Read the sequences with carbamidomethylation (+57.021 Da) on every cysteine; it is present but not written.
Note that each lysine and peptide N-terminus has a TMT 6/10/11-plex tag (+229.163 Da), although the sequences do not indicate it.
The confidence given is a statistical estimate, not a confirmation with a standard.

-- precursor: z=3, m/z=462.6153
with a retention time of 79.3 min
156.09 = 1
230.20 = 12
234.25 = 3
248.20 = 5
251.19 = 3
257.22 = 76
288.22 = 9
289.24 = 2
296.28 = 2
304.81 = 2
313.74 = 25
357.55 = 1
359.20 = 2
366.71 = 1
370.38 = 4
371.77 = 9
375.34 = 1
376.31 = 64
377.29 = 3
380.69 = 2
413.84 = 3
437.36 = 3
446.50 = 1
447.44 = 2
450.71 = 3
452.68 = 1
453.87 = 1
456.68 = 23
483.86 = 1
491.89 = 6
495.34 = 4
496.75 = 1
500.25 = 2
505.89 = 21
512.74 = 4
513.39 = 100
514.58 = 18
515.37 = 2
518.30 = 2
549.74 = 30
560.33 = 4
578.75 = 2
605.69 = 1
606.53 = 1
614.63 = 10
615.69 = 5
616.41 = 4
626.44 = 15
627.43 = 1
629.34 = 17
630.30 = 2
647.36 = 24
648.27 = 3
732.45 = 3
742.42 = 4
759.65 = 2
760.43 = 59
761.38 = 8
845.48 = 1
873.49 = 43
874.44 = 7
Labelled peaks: [(376.31, "y1"), (513.39, "y2"), (257.22, "y2^2"), (626.44, "y3"), (313.74, "y3^2"), (370.38, "y4^2"), (413.84, "y5^2"), (560.33, "b3"), (647.36, "b4"), (760.43, "b5"), (873.49, "b6"), (437.36, "b6^2"), (505.89, "b7^2"), (495.34, "y2-H2O"), (629.34, "b4-H2O"), (742.42, "b5-H2O"), (371.77, "b5-H2O^2"), (456.68, "precursor-H2O^3"), (377.29, "y1 13C"), (514.58, "y2 13C"), (627.43, "y3 13C"), (630.30, "b4-H2O 13C"), (648.27, "b4 13C"), (761.38, "b5 13C"), (874.44, "b6 13C")]
Ranking:
1. SGWSLLHK: confident, 99%
PTMs: only the fixed ones; Calculated monoisotopic mass: 1384.8233 Da; Share of listed intensity explained: 80%; Bond coverage: 5 of 7; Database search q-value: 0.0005; Protein: Rabankyrin-5 (ANKFY1, Q9P2R3)

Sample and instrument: The biological source of the sample is Homo sapiens. The sample was digested using trypsin. Instrument and fragmentation method: Orbitrap Fusion Lumos, CID. Low-resolution MS/MS; allow 0.5 m/z on fragment masses.